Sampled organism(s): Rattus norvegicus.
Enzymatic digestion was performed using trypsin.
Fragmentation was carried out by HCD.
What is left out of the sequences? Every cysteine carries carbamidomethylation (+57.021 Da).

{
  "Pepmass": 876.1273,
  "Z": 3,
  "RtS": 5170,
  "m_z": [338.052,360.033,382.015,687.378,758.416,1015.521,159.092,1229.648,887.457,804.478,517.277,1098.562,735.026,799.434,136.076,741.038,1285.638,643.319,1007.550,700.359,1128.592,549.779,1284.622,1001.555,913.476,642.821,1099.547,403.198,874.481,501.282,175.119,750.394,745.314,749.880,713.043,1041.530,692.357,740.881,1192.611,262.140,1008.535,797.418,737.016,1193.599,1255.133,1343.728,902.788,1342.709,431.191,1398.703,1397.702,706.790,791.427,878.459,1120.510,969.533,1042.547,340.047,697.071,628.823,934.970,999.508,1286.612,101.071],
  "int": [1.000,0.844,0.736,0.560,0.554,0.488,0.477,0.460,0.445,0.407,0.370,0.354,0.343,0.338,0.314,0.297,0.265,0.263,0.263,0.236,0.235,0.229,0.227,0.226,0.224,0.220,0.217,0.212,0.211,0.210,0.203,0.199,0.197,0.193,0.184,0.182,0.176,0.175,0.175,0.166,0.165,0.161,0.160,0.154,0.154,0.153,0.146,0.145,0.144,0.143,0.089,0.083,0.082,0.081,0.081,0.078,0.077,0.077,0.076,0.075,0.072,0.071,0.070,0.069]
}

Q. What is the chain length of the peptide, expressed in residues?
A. Length: 23 residues.

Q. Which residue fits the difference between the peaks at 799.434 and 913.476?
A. The difference is 114.042, which corresponds to asparagine (N), residue mass 114.043.

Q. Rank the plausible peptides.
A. RVEESVVNQGWITLQEAGINLDR, 0.99

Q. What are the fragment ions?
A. {"y1": 175.119, "y4": 517.277, "y6": 687.378, "y7": 758.416, "y8": 887.457, "y9": 1015.521, "y10": 1128.592, "y11": 1229.648, "y12": 1342.709, "b6": 700.359, "b7": 799.434, "b8": 913.476, "b9": 1041.530, "b10": 1098.562, "b10(2+)": 549.779, "b11": 1284.622, "b11(2+)": 642.821, "b12": 1397.702, "b13(2+)": 749.880, "b16(2+)": 934.970, "b13-H2O(2+)": 740.881, "b14-H2O(2+)": 797.418, "Imm-Q": 101.071, "Imm-W": 159.092, "b11(2+) M+1": 643.319, "b12 M+1": 1398.703}